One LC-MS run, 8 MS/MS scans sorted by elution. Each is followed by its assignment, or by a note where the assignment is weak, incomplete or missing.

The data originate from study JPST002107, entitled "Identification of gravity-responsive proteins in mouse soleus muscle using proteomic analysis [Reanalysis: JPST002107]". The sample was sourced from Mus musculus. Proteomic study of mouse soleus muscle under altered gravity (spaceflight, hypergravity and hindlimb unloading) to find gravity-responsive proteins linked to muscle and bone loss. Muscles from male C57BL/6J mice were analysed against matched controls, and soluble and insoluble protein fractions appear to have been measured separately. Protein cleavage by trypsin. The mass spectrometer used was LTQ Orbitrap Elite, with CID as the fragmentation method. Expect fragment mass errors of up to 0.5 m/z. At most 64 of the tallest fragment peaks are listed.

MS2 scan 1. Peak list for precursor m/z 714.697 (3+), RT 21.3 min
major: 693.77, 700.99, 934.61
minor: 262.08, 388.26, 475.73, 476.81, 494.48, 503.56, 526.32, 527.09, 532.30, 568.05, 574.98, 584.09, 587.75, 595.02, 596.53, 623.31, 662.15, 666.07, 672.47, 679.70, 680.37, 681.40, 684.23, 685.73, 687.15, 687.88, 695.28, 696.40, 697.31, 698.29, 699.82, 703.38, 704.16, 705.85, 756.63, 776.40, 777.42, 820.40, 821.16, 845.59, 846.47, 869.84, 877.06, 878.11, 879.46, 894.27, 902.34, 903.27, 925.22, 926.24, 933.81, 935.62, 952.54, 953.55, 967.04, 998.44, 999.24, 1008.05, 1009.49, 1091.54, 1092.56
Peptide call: LQPSQLDPEASISAILC[+57.0215]D[+57.0215]K
Probability: 0.20
Close rivals: TLGC[+57.0215]ARSSSAAASTQPAVHAAK (prob. 0.10)
More than one peptide fits the precursor and some of the fragments.
Precursor neutral mass: 2141.069 Da
Assigned peaks (best match):
574.98	b(11)-H2O++
526.32	a(5)
902.34	y(16)++
776.40	y(6)
998.44	b(18)++
684.23	b(13)++
532.30	y(9)++
568.05	y(10)++
879.46	b(8)
777.42	y(6) M+1

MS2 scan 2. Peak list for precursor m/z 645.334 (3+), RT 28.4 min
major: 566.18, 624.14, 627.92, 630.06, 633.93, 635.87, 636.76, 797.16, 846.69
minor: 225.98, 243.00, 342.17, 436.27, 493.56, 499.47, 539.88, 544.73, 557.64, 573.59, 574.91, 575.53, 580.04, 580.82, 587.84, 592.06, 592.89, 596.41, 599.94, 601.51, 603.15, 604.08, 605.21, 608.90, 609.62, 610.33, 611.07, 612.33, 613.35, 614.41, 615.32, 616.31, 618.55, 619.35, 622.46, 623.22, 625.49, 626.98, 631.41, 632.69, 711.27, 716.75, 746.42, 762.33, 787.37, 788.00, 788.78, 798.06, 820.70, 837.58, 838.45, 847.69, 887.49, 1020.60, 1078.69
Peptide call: NQVTATK[+57.0215]ADGSTQVIDTK
Probability: 0.50
Close rivals: NQVTATKAD[+57.0215]GSTQVIDTK (prob. 0.15)
The fragments leave the site open.
Precursor neutral mass: 1932.980 Da
Assigned peaks (best match):
846.69	y(16)++
797.16	y(15)++
566.18	b(11)++
575.53	y(5)
615.32	b(6)
746.42	y(14)++
342.17	b(3)
243.00	b(2)
837.58	y(16)-H2O++
711.27	y(13)++
436.27	b(8)++
787.37	y(7)-NH3

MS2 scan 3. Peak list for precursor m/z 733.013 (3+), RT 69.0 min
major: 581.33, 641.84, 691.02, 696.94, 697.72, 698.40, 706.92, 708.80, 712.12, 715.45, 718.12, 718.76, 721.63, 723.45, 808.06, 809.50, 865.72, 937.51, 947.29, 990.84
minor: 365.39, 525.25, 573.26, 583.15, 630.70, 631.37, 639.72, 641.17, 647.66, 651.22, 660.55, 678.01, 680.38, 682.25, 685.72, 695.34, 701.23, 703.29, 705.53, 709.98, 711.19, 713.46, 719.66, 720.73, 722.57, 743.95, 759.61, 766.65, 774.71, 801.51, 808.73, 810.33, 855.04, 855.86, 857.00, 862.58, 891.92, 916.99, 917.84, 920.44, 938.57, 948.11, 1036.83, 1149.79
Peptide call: [+57.0215]-C[+57.0215]SYDEHAKLVQEVTDFAK
Probability: 0.70
Close rivals: none
Precursor neutral mass: 2196.017 Da
Assigned peaks:
947.29	y(16)++
712.12	b(5)
937.51	y(8)
865.72	y(15)++
990.84	y(17)++ or b(16)++
809.50	y(7)
581.33	y(5)
808.06	y(14)++
680.38	y(6)
639.72	y(11)++
920.44	b(7) or y(8)-NH3
916.99	b(15)++
938.57	y(8) M+1
810.33	y(7) M+1
759.61	b(12)++
583.15	b(4)
365.39	y(3)
1149.79	y(10)

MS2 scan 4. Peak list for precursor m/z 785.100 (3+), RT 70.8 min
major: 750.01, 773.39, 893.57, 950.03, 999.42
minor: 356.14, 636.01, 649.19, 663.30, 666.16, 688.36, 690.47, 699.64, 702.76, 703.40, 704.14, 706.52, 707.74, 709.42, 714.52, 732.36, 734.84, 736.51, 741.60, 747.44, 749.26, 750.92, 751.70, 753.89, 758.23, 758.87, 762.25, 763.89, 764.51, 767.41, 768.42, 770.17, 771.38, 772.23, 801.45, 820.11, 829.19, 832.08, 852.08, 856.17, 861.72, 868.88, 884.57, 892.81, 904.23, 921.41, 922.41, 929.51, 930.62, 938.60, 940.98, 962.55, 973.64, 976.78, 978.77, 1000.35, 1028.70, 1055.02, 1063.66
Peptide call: LNQVLEEEQ[+0.9840]KLVQLGQAEKR
Probability: 0.75
Close rivals: LNQVLEEEQKLVQ[+0.9840]LGQAEKR (prob. 0.10)
The fragments leave the site open.
Protein: Ubiquinone biosynthesis protein COQ9, mitochondrial (Coq9, Q8K1Z0); Precursor neutral mass: 2352.278 Da
Assigned peaks (best match):
950.03	y(16)++
999.42	y(17)++
893.57	y(15)++
1063.66	y(18)++
747.44	y(19)+++
709.42	y(18)+++
688.36	y(6)
829.19	y(14)++
929.51	y(8)
940.98	y(16)-H2O++
884.57	y(15)-H2O++
764.51	y(13)++
930.62	y(8) M+1
801.45	y(7)
663.30	b(11)++
1028.70	y(9)
356.14	b(3)

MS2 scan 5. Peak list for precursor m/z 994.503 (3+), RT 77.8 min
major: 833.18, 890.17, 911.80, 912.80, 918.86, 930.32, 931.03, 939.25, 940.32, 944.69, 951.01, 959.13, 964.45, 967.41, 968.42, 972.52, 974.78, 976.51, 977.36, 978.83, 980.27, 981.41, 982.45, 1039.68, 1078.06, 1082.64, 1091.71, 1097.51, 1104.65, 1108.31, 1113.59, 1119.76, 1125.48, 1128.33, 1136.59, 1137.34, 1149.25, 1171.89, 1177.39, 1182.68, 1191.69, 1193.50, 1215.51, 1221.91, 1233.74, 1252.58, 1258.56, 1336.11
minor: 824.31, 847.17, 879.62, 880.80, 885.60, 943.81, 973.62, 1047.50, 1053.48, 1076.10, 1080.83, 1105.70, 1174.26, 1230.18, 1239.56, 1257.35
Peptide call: unassigned
Precursor neutral mass: 2980.487 Da

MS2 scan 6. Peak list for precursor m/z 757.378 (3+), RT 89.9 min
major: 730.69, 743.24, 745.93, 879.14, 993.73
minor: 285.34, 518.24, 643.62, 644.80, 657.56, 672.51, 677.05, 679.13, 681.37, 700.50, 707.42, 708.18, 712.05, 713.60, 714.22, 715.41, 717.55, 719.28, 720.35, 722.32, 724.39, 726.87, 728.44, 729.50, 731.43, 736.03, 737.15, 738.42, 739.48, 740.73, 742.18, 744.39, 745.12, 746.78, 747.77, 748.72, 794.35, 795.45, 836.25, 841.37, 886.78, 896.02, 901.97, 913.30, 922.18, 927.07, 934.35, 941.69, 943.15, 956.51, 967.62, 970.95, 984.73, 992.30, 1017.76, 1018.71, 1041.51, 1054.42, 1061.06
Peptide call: LK[+43.0058]TQPTDEEMLFIYSHFK
Probability: 0.45
Close rivals: [+43.0058]-LKTQPTDEEMLFIYSHFK (prob. 0.40)
The fragments leave the site open.
Protein: Acyl-CoA-binding protein (Dbi, P31786); Precursor neutral mass: 2269.112 Da
Assigned peaks (best match):
993.73	y(16)++
879.14	y(14)++
943.15	y(15)++
794.35	y(6)
941.69	y(7)
722.32	y(11)++
681.37	y(5)
285.34	b(2)
1054.42	y(8)
518.24	y(4)
956.51	b(8)

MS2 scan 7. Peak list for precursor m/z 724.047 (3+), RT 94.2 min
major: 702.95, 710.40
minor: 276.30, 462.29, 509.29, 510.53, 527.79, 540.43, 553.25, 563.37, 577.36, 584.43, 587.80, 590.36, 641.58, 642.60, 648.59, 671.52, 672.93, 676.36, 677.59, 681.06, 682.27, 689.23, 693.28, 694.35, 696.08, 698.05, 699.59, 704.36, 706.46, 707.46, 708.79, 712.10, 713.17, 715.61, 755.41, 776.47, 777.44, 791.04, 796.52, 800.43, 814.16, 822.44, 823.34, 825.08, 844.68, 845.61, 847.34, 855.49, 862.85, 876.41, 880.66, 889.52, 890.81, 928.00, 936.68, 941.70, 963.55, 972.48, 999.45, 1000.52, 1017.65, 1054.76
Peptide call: NLAGK[+43.0058]TPTDLVQLWQADTR
Probability: 0.45
Close rivals: [+43.0058]-NLAGKTPTDLVQLWQADTR (prob. 0.35)
The fragments leave the site open.
Protein: Ankyrin repeat domain-containing protein 2 (Ankrd2, Q9WV06); Precursor neutral mass: 2169.119 Da
Assigned peaks (best match):
698.05	b(13)++
776.47	y(6)
890.81	b(16)++
590.36	y(5)
936.68	y(16)++
1017.65	y(8)
791.04	b(14)++
276.30	y(2)
777.44	y(6) M+1
672.93	y(11)++
889.52	y(7)
1054.76	b(10)

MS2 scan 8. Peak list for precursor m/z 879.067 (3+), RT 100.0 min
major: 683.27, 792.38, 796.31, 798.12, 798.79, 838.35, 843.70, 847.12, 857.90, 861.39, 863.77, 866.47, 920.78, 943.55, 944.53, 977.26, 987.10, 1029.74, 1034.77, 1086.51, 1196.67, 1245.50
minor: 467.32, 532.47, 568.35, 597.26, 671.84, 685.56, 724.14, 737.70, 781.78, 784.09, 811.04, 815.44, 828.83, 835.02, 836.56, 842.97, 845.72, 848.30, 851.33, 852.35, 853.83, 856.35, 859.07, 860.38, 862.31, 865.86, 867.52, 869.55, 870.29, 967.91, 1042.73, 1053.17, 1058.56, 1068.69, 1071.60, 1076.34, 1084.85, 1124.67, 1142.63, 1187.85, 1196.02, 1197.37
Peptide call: unassigned
Precursor neutral mass: 2634.179 Da